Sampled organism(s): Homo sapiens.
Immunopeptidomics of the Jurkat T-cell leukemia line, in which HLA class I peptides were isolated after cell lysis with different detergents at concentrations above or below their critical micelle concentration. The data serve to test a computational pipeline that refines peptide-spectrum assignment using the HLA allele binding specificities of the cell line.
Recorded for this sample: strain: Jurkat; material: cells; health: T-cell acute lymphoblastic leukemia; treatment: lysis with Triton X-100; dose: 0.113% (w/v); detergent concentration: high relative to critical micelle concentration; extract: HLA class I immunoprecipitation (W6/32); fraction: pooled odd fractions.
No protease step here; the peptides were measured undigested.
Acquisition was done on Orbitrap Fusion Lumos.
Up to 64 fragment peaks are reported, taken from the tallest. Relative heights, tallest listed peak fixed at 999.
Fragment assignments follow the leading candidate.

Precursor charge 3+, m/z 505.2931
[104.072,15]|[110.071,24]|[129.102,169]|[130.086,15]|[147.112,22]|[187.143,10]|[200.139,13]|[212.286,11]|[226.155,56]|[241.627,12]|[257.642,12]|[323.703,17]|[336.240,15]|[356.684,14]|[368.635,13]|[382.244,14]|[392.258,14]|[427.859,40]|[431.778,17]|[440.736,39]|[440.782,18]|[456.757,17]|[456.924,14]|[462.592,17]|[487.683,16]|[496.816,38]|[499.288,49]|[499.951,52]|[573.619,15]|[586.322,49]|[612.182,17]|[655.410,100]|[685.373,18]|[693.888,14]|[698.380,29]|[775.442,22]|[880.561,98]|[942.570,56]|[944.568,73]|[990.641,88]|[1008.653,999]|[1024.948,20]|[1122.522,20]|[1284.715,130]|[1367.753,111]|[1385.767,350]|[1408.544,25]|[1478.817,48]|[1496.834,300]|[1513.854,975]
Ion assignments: immonium H at 110.071, y1-H2O at 129.102, y1-NH3 at 130.086, y1 at 147.112, y5(2+) at 323.703, y7(2+) at 456.757, y11(3+) at 462.592, p-H2O(3+) at 499.288, y9(2+) at 586.322, y6 at 775.442, y10 at 1284.715, b11 at 1367.753, y11 at 1385.767, p at 1513.854
ID: KTIKMHEKRNTK (almost certain)
PTMs: none | Formula: C64H116N22O18S | Mass error: +1.1 ppm | Cleavages seen: 7 of 11 | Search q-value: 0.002 | Source protein: Ribosome biogenesis protein NSA2 homolog (NSA2, O95478) | Position in protein: 63-74 | Precursor neutral mass: 1512.857 Da | Residues whose order the peaks leave open: K4-M5, K8-T11